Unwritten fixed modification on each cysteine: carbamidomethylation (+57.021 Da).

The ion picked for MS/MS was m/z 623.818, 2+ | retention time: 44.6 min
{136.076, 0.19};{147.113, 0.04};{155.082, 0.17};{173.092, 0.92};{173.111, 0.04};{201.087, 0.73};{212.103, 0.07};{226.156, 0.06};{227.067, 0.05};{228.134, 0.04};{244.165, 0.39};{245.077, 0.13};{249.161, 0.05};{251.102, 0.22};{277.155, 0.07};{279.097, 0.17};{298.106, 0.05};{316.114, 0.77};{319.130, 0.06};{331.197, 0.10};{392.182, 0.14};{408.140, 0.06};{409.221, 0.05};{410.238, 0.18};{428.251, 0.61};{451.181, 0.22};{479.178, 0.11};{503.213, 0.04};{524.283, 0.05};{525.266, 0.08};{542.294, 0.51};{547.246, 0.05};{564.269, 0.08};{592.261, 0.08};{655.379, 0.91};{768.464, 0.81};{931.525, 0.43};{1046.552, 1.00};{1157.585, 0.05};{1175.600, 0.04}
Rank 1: AEDYLLNPSPK (99%)
Elemental formula: C56H87N13O19 | Bond coverage: 10 of 10
Identified fragments:
136.076: imm(Y)
147.113: y1
173.092: a2
201.087: b2
212.103: internal NP
226.156: y2-H2O
227.067: internal ED-H2O
228.134: internal LN
244.165: y2
245.077: internal ED
249.161: internal YL-CO
251.102: internal DY-CO
277.155: internal YL
279.097: internal DY
298.106: b3-H2O
316.114: b3
331.197: y3
392.182: internal DYL
408.140: internal EDY
410.238: y4-H2O
428.251: y4
451.181: a4
479.178: b4
524.283: y5-H2O
525.266: y5-NH3
542.294: y5
564.269: a5
592.261: b5
655.379: y6
768.464: y7
931.525: y8
1046.552: y9
1157.585: y10-H2O
1175.600: y10

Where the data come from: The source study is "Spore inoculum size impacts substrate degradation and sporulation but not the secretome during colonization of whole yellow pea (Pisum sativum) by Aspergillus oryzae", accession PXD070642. The study's record names Lathyrus oleraceus and Aspergillus oryzae RIB40. The peptides come from proteins digested with trypsin. Which instrument? Orbitrap Exploris 480.